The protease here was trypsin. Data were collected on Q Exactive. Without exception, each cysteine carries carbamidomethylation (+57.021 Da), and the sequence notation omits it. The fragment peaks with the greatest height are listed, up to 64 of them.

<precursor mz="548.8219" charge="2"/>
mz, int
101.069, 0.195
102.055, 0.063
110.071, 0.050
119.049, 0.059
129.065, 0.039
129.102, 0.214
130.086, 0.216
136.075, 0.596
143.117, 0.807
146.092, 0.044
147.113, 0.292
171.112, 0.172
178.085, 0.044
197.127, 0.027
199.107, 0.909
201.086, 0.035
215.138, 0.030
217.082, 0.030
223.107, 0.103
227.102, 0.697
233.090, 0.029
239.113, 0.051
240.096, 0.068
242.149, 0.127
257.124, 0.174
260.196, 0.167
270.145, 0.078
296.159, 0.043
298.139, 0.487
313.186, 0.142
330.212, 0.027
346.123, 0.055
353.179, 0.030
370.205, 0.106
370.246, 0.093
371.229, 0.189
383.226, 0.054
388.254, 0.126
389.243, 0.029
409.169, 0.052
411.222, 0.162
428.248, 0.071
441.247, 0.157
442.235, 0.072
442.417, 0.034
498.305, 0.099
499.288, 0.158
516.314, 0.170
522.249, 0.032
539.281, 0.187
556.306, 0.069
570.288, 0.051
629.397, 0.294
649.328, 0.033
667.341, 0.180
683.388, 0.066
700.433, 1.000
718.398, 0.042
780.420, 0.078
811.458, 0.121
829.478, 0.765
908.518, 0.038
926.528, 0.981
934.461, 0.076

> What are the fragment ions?
147.11 (y1+ +K); 260.20 (y2+ +I); 388.25 (y3+ +Q); 516.31 (y4+ +Q); 629.40 (y5+ +L); 700.43 (y6+ +A); 829.48 (y7+ +E); 926.53 (y8+ +P); 171.11 (b2+ +AV); 129.10 (y1-H2O+); 130.09 (y1-NH3+); 370.25 (y3-H2O+); 371.23 (y3-NH3+); 498.31 (y4-H2O+); 499.29 (y4-NH3+); 811.46 (y7-H2O+); 908.52 (y8-H2O+); 143.12 (a2+); 197.13 (int VP); 199.11 (int PE-CO); 201.09 (int EA); 227.10 (int PE); 242.15 (int LQ); 257.12 (int QQ); 298.14 (int PEA); 313.19 (int ALQ); 370.21 (int LQQ); 411.22 (int PEAL); 441.25 (int ALQQ); 539.28 (int PEALQ); 667.34 (int PEALQQ); 102.06 (imm E)

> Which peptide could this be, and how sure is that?
AVPEALQQIK - 0.99